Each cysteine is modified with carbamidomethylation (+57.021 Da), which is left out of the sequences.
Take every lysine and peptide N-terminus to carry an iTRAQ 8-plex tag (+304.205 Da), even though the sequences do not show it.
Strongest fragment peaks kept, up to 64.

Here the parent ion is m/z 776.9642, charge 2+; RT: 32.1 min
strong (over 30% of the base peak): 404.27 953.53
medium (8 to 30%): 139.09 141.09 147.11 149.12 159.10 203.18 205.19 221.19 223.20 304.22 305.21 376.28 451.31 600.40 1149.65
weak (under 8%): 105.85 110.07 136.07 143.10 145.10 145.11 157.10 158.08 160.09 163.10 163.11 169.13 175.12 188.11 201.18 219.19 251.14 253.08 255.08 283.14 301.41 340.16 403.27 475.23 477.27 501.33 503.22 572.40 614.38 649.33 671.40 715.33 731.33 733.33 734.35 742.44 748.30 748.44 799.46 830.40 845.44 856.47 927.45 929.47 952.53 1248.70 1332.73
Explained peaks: 451.31 -> y_1 +K, 614.38 -> y_2 +Y, 671.40 -> y_3 +G, 742.44 -> y_4 +A, 799.46 -> y_5 +G, 856.47 -> y_6 +G, 953.53 -> y_7 +P, 477.27 -> y_7(2+), 1149.65 -> y_9 +PV, 404.27 -> b_1 +V, 501.33 -> b_2 +P, 600.40 -> b_3 +V, 376.28 -> a_1, 572.40 -> a_3, 283.14 -> int. PGGA, 340.16 -> int. PGGAG, 503.22 -> int. PGGAGY, 136.07 -> Y immonium
Interpretation: VPVPGGAGYK - 0.99
Modifications: only the fixed ones; Theoretical neutral mass: 1551.9234 Da; Intensity explained: 47%; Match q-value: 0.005; Protein match: Alpha-mannosidase (C7M84_021358, A0A3R7QZR3)

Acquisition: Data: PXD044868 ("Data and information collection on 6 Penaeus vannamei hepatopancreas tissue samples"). The biological source of the sample is Penaeus vannamei. Conditions of this sample: material: hepatopancreas; treatment: white spot syndrome virus infection; time: 12 h post infection. Digestion: trypsin. Instrument used: Q Exactive HF.